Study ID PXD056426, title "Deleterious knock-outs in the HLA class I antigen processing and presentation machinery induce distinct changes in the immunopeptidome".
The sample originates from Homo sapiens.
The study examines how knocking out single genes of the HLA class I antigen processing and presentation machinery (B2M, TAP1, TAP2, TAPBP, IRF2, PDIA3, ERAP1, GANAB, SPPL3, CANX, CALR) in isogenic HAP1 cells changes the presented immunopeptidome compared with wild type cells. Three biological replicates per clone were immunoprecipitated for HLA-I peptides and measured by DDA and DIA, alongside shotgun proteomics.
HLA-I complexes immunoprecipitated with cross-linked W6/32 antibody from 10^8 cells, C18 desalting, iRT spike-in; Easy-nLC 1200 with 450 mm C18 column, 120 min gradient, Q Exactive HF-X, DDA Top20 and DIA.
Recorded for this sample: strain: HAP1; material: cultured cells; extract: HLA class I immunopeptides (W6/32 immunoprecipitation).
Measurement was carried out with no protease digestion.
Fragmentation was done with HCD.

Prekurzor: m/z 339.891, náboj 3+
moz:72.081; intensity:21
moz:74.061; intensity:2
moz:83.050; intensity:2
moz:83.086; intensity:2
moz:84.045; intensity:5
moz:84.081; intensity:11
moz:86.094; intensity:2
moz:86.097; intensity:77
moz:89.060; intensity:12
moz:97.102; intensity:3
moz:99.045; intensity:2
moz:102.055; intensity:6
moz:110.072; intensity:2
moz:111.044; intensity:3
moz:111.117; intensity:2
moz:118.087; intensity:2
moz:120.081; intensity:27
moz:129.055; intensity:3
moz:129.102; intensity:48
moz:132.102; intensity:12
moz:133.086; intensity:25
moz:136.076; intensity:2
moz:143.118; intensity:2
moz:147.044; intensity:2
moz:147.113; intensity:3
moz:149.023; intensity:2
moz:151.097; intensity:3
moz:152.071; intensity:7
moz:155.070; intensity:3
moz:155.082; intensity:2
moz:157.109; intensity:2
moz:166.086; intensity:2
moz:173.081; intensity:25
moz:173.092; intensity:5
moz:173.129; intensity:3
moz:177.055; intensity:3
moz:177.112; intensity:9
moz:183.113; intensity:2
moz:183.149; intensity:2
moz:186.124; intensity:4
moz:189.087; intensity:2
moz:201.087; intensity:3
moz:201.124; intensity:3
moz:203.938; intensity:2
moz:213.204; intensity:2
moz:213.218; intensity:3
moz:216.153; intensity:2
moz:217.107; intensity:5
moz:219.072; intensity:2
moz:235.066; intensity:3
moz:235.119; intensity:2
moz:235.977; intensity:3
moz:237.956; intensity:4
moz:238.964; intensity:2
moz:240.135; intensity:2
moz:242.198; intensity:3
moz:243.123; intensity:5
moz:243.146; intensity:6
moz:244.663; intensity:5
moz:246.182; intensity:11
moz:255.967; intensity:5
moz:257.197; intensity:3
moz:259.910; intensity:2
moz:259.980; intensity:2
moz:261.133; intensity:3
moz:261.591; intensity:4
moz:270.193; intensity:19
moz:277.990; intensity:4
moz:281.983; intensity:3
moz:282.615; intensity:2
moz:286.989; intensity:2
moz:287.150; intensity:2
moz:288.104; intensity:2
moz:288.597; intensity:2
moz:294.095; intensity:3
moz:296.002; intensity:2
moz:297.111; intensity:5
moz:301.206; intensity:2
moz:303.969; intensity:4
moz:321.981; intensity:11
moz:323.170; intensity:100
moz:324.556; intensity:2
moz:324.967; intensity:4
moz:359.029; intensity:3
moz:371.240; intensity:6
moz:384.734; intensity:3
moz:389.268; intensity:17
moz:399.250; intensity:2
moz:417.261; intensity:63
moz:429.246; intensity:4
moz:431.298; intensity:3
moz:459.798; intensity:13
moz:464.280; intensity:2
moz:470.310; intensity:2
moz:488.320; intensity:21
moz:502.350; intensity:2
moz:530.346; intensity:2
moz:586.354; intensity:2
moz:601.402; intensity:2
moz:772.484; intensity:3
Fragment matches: 118.087 y1 +V, 246.182 y2 +K, 431.298 y4 +GK, 216.153 y4^2, 488.320 y5 +G, 244.663 y5^2, 601.402 y6 +I, 301.206 y6^2, 270.193 b2 +RL, 417.261 b3 +F, 530.346 b4 +I, 772.484 b7 +GGK, 399.250 b3-H2O, 242.198 a2, 389.268 a3, 502.350 a4, 243.146 internal GGK, 371.240 internal GGKK, 72.081 imm. V, 84.081 imm. K-NH3, 86.097 imm. L/I, 120.081 imm. F
Best candidate: RLFIGGKKV, 0.99
Chemical formula: C48H84N14O10; Calculated mass: 1016.6495 Da; Intensity explained: 40%; Bonds covered: 6 of 8; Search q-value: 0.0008; Residues the ladder does not order: R1-L2, G6-K7